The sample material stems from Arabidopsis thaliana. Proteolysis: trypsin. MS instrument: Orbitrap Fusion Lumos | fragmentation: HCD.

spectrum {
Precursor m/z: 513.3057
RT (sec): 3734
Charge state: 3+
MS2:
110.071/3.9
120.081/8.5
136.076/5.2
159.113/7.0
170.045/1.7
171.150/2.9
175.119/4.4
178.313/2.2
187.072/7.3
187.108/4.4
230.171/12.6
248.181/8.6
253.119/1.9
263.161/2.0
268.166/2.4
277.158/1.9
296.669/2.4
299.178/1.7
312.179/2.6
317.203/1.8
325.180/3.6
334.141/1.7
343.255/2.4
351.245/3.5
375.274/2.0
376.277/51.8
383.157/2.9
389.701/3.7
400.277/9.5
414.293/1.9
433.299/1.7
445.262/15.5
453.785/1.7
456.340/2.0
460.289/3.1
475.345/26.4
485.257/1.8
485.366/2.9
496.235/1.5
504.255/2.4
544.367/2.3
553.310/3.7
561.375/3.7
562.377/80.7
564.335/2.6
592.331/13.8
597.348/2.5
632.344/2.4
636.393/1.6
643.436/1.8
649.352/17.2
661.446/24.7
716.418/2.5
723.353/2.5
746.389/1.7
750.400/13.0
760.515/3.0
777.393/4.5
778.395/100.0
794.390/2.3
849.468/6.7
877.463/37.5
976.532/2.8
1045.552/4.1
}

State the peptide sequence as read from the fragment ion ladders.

The precursor ion at m/z 513.3057 carries charge 3+, so its neutral mass is 1536.895 Da.

y-ion series, C-terminus onward, starting at 19.018 (water plus a proton):
y1 376.277: +357.259 = K(+229.16)
y2 475.345: +99.068 = V
y3 562.377: +87.032 = S
y4 661.446: +99.069 = V
y5 760.515: +99.069 = V
How far from the last y ion to MH+? 777.39 = residues left unassigned

With a proton (1.007) as the starting point, the b ladder from the N-terminus reads:
b1 317.203: +316.196 = S with the terminal +229.16
b2 445.262: +128.059 = Q
b3 592.331: +147.069 = F
b4 649.352: +57.021 = G
b5 778.395: +129.043 = E
b6 877.463: +99.068 = V
b7 976.532: +99.069 = V
Subtract the last b ion from the whole peptide (MH+, less water): 543.36 = residues left unassigned

Spectrum assigned to [+229.1629]-SQFGEVVSVK[+229.1629] (calc. 1536.892 Da).

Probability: 99%
Ions assigned: Imm-F (120.081); int(VS-CO) (159.113); int(GE) (187.072); int(VS) (187.108); intact tag (230.171); b1 (317.203); int(FGE) (334.141); y1 (376.277); b2 (445.262); y2 (475.345); y3-H2O (544.367); y3 (562.377); a3 (564.335); b3 (592.331); y4-H2O (643.436); b4 (649.352); y4 (661.446); a5 (750.400); y5 (760.515); b5 (778.395); a6 (849.468); b6 (877.463); b7 (976.532); b8-H2O (1045.552)